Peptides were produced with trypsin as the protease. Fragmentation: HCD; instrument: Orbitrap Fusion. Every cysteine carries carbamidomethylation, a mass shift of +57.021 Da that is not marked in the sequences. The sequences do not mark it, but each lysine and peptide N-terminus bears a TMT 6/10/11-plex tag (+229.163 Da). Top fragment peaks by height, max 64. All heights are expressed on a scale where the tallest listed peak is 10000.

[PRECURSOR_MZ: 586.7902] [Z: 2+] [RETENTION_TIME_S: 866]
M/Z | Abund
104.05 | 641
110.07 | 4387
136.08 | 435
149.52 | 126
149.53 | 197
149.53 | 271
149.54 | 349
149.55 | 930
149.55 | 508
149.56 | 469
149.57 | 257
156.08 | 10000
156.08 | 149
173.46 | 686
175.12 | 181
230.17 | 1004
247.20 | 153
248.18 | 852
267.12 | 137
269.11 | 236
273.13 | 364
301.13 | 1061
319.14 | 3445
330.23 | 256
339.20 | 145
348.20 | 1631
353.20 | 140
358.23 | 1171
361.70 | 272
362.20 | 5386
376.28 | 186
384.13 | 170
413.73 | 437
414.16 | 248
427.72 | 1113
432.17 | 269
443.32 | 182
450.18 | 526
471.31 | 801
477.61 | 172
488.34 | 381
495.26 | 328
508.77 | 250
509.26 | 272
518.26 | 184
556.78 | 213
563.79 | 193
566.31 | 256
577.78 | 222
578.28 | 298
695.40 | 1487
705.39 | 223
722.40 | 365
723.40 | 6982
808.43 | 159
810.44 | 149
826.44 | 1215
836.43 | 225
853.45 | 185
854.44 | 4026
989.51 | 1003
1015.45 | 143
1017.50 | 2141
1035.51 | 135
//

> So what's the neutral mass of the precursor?
Computed: 1171.566 Da. Method: (m/z − 1.00728) × 2.

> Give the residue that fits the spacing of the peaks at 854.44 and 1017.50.
That is a gap of 163.06, so it matches tyrosine (Y) (residue mass 163.06).

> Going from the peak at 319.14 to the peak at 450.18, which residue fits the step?
The peaks are 131.04 apart, matching methionine (M) with residue mass 131.04.

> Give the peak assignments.
156.08 -> y1 +H, 319.14 -> y2 +Y, 450.18 -> y3 +M, 358.23 -> b1 +Q, 471.31 -> b2 +I, 723.40 -> b4 +DH, 362.20 -> b4(2+), 854.44 -> b5 +M, 427.72 -> b5(2+), 1017.50 -> b6 +Y, 301.13 -> y2-H2O, 432.17 -> y3-H2O, 705.39 -> b4-H2O, 353.20 -> b4-H2O(2+), 836.43 -> b5-H2O, 330.23 -> a1, 443.32 -> a2, 695.40 -> a4, 826.44 -> a5, 989.51 -> a6, 577.78 -> p-H2O(2+), 269.11 -> int. HM, 384.13 -> int. DHM, 104.05 -> Imm-M, 110.07 -> Imm-H, 136.08 -> Imm-Y, 230.17 -> cleaved tag, 578.28 -> p-H2O(2+) 13C

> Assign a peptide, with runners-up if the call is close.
{"QIDHMYH": "95%"}

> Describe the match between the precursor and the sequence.
Calc. m/z 586.7896, error +1.0 ppm.